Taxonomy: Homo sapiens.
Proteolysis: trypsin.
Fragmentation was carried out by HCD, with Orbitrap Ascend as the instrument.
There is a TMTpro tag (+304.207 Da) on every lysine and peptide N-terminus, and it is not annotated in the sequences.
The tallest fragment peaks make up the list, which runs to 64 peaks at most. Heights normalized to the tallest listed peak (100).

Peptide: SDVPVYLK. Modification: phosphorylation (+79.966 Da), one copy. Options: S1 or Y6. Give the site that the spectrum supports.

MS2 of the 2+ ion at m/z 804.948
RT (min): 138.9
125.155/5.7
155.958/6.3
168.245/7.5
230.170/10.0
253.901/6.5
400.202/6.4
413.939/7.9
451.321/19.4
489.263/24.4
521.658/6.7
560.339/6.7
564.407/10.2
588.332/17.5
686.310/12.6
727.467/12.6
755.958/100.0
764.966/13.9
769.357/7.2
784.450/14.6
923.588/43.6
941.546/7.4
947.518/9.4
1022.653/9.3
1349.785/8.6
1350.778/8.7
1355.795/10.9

The site turns out to be S1: S[+79.9663]DVPVYLK. What is seen for b_3+ at 686.310, y_3+ at 727.467 and y_5+ at 923.588 fits S1 and does not fit Y6.

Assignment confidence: 0.99
Identified fragments: precursor-H3PO4++ = 755.958 | y_5+ = 923.588 | b_2-H3PO4+ = 489.263 | y_1+ = 451.321 | b_3-H3PO4+ = 588.332 | b_5-H3PO4+ = 784.450 | y_3+ = 727.467 | b_3+ = 686.310 | y_2+ = 564.407 | b_6-H3PO4+ = 947.518 | y_6+ = 1022.653 | y_7-H2O++ = 560.339